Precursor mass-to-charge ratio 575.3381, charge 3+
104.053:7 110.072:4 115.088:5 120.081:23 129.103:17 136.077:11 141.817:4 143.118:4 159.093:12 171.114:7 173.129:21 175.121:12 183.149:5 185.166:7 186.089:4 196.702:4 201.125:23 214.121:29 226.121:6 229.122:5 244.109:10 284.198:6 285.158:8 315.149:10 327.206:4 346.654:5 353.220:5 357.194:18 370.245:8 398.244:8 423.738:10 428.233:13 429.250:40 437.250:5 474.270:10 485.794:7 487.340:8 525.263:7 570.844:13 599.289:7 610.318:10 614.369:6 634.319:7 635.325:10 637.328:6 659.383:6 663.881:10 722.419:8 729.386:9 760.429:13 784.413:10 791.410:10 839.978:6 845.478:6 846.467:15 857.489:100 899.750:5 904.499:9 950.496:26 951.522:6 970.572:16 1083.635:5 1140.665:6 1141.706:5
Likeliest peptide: GGVLAWGIIPTGDALRK - 99%
Elemental formula: C79H130N22O21
Calculated mass: 1722.9781 Da
Share of listed intensity explained: 48%
Bond coverage: 10 of 16
Source protein: Methionine synthase vitamin-B12 independent (DEACI_0215, A0A8S0VYC9)
Position in protein: 293-309
Species: Acididesulfobacillus acetoxydans
Neutral mass: 1722.992 Da
Order not fixed by the main ion series: G1-V3, G12-D13, A14-K17
Labelled peaks:
- y4, 487.340
- y6 +GD, 659.383
- y7 +T, 760.429
- y8 +P, 857.489
- y8++, 429.250
- y9 +I, 970.572
- y9++, 485.794
- y10 +I, 1083.635
- y11 +G, 1140.665
- y11++, 570.844
- y12++ +W, 663.881
- b3 +GGV, 214.121
- b4 +L, 327.206
- b5 +A, 398.244
- y1-H2O, 129.103
- a5, 370.245
- int VLA, 284.198
- int AWG, 315.149
- int WGI, 357.194
- int LAWG, 428.233
- imm. W, 159.093

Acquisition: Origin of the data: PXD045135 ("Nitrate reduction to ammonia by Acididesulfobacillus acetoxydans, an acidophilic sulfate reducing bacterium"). Biological source: Acididesulfobacillus acetoxydans. The sample: strain: DSM 29876; material: cells; medium: anoxic basal medium with glycerol and yeast extract; time: mid-exponential phase; treatment: nitrate as electron acceptor (20 mM nitrate). Digestion enzyme: trypsin. Run on Orbitrap Exploris 480, fragmented with HCD.